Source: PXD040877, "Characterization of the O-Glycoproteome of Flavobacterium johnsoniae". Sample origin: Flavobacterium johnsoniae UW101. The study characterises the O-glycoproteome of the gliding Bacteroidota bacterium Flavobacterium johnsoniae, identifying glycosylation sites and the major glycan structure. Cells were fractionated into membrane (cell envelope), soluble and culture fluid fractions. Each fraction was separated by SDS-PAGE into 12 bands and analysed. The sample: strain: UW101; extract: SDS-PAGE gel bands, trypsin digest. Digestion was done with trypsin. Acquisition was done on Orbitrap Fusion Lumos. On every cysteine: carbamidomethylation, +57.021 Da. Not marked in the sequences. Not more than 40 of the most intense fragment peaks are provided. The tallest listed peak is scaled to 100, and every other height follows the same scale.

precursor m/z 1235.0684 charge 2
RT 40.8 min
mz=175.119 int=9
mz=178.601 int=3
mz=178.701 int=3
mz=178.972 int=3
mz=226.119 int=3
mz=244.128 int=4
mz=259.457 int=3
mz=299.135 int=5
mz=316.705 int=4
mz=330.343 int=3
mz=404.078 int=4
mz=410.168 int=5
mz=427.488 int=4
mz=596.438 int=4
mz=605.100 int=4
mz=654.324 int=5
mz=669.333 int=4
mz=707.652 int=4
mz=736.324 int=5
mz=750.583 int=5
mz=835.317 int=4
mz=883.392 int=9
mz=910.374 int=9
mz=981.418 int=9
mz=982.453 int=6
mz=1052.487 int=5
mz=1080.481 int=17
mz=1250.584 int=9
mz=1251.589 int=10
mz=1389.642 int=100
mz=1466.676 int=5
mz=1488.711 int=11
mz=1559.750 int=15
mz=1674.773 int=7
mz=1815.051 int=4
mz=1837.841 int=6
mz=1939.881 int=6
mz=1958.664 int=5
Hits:
- KN[+0.9840]SAETYDAVPYFVFSNSTGDR	0.85
Modifications: deamidation on N2
Cleavages seen: 10 of 21
From protein: Hypothetical lipoprotein (Fjoh_1394, A5FK45)
Residues: 313-334
Taxon: Flavobacterium johnsoniae
Neutral mass: 2468.122 Da
Residues whose order the peaks leave open: K1-N2, S3-T6, P11-F13, S16-D21
Fragment matches:
175.119 → y1
736.324 → y7
883.392 → y8
982.453 → y9
1389.642 → y12
1488.711 → y13
1559.750 → y14
1674.773 → y15
1837.841 → y16
244.128 → b2
910.374 → b8
981.418 → b9
1080.481 → b10
226.119 → b2-H2O
1052.487 → a10
654.324 → PYFVF internal